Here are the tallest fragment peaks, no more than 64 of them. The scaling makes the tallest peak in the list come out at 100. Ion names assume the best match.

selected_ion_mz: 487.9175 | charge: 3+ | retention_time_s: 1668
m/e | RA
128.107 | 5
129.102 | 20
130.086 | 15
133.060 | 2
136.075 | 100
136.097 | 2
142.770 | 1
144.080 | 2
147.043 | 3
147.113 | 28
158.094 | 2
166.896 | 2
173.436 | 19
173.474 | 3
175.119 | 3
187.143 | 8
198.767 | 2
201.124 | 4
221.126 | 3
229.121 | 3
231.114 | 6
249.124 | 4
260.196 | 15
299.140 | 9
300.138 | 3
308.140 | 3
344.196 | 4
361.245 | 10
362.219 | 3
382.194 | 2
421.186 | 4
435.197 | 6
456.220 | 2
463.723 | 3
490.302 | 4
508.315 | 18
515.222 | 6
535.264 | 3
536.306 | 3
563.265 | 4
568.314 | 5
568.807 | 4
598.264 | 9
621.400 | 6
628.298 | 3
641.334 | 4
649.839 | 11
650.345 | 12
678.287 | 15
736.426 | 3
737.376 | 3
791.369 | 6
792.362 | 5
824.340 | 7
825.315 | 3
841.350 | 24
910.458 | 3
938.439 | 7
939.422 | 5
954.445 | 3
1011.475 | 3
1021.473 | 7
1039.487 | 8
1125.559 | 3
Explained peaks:
* 136.08 = imm. Y
* 147.11 = y_1
* 841.35 = b_6
* 129.10 = y_1-H2O
* 508.32 = y_4
* 130.09 = y_1-NH3
* 260.20 = y_2
* 650.35 = y_10(2+) 13C
* 649.84 = y_10(2+)
* 361.25 = y_3
* 598.26 = b_4
* 299.14 = a_2
* 515.22 = int RDQD
* 621.40 = y_5
* 231.11 = int FT-H2O
* 435.20 = int YRD
* 568.31 = y_9(2+)
* 490.30 = y_4-H2O
* 421.19 = b_6(2+)
* 641.33 = y_10-NH3(2+)
* 201.12 = int DL-CO
* 249.12 = int FT
* 954.45 = b_7
* 229.12 = int DL
* 736.43 = y_6
Rank 1: YYRDQDLFTIK
Posterior probability: 99%
Mods: none
Theoretical neutral mass: 1460.7300 Da
Matched intensity: 66%
Cleavages seen: 9 of 10
Taxon: Fusobacterium nucleatum
Observed mass: 1460.731 Da

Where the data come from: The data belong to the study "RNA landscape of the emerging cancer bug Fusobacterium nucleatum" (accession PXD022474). The material is from Fusobacterium nucleatum subsp. nucleatum ATCC 23726. Experimental condition: strain: ATCC 23726. Digested with trypsin. Peptides were fragmented with HCD and the spectra were recorded on Orbitrap Fusion.